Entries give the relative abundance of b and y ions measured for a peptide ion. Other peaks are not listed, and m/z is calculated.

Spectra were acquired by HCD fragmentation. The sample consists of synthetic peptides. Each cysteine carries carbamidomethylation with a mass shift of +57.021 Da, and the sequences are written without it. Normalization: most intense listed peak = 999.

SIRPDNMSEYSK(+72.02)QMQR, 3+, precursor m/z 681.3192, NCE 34
175.119: 587 <y1>;
201.123: 130 <b2>;
303.178: 278 <y2>;
342.177: 34 <b6++>;
357.224: 190 <b3>;
381.700: 46 <y5++>;
407.697: 59 <b7++>;
425.216: 27 <y6++>;
434.218: 395 <y3>;
451.213: 57 <b8++>;
515.735: 39 <b9++>;
562.277: 602 <y4>;
569.304: 308 <b5>;
683.347: 744 <b6>;
762.393: 529 <y5>;
814.388: 301 <b7>;
849.425: 999 <y6>;
901.420: 198 <b8>;
921.417: 15 <y14++>;
1012.488: 717 <y7>;
1030.462: 820 <b9>;
1141.531: 269 <y8>;
1193.526: 133 <b10>;
1228.563: 195 <y9>;
1280.558: 139 <b11>;
1480.674: 27 <b12>

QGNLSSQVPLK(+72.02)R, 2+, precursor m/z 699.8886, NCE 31
175.119: 999 <y1>;
186.087: 135 <b2>;
300.130: 118 <b3>;
488.319: 16 <y3>;
500.246: 29 <b5>;
550.327: 2 <y9++>;
585.372: 321 <y4>;
587.278: 51 <b6>;
607.349: 2 <y10++>;
684.440: 55 <y5>;
812.499: 57 <y6>;
814.405: 2 <b8>;
899.531: 75 <y7>;
986.563: 155 <y8>;
1099.647: 33 <y9>

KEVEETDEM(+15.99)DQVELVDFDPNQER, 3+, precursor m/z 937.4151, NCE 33
175.119: 73 <y1>;
258.145: 32 <b2>;
304.162: 32 <y2>;
322.162: 26 <y5++>;
357.213: 80 <b3>;
432.220: 11 <y3>;
486.256: 38 <b4>;
546.263: 13 <y4>;
554.229: 19 <b9++>;
611.743: 47 <b10++>;
615.298: 75 <b5>;
643.316: 999 <y5>;
675.772: 80 <b11++>;
716.346: 33 <b6>;
725.306: 77 <b12++>;
758.343: 162 <y6>;
789.827: 18 <b13++>;
831.373: 88 <b7>;
905.411: 176 <y7>;
960.416: 86 <b8>;
1020.438: 433 <y8>;
1107.451: 66 <b9>;
1119.506: 255 <y9>;
1222.478: 85 <b10>;
1232.591: 130 <y10>;
1341.572: 10 <y22++>;
1350.537: 75 <b11>;
1361.633: 108 <y11>;
1449.605: 28 <b12>;
1460.702: 21 <y12>;
1578.648: 35 <b13>

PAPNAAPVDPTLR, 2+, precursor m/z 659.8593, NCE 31
169.097: 176 <b2>;
175.119: 89 <y1>;
266.150: 15 <b3>;
288.203: 9 <y2>;
380.193: 56 <b4>;
389.251: 2 <y3>;
399.229: 76 <y7++>;
434.748: 18 <y8++>;
451.230: 81 <b5>;
486.303: 687 <y4>;
522.267: 87 <b6>;
575.814: 249 <y11++>;
601.330: 43 <y5>;
611.333: 31 <y12++>;
700.399: 35 <y6>;
718.388: 8 <b8>;
797.452: 999 <y7>;
833.415: 23 <b9>;
868.489: 233 <y8>;
930.468: 3 <b10>;
939.526: 171 <y9>;
1031.516: 16 <b11>;
1053.569: 109 <y10>;
1150.621: 105 <y11>;
1221.659: 25 <y12>